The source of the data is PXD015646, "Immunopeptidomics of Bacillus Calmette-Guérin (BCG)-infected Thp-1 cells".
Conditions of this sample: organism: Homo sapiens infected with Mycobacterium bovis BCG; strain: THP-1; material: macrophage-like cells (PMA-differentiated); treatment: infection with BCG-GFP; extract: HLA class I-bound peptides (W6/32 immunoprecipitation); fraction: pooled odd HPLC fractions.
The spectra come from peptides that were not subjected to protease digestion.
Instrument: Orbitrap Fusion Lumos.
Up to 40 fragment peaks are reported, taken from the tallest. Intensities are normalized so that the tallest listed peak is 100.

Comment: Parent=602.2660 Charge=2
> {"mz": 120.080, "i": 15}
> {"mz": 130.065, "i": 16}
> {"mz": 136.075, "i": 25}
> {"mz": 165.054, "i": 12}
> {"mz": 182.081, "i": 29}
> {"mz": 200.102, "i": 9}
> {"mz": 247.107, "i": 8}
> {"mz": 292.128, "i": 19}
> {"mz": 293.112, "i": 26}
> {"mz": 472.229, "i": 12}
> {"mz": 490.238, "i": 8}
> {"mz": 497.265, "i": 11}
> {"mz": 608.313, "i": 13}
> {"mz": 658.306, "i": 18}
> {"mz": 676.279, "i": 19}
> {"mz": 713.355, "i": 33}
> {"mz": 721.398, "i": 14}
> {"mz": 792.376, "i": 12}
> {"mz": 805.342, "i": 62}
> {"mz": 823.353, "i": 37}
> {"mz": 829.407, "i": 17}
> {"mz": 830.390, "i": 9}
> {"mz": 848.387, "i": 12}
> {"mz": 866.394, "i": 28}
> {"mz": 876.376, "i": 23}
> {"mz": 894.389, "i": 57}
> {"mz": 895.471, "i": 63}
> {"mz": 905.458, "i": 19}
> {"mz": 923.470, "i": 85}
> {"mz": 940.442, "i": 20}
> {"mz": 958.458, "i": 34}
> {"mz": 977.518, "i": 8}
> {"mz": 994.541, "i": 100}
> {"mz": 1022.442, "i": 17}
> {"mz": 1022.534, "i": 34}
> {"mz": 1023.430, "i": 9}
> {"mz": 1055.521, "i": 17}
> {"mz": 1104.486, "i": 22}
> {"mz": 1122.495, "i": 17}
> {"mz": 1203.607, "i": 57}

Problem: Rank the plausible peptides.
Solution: EGFRWM[Oxidation]AQY (high)

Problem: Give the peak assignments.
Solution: 182.081: y1 | 490.238: b4 | 823.353: b6 | 894.389: b7 | 1022.442: b8 | 292.128: y2-H2O | 293.112: y2-NH3 | 472.229: b4-H2O | 658.306: b5-H2O | 805.342: b6-H2O | 830.390: b7-CH4SO | 876.376: b7-H2O | 866.394: a7 | 120.080: imm(F) | 136.075: imm(Y)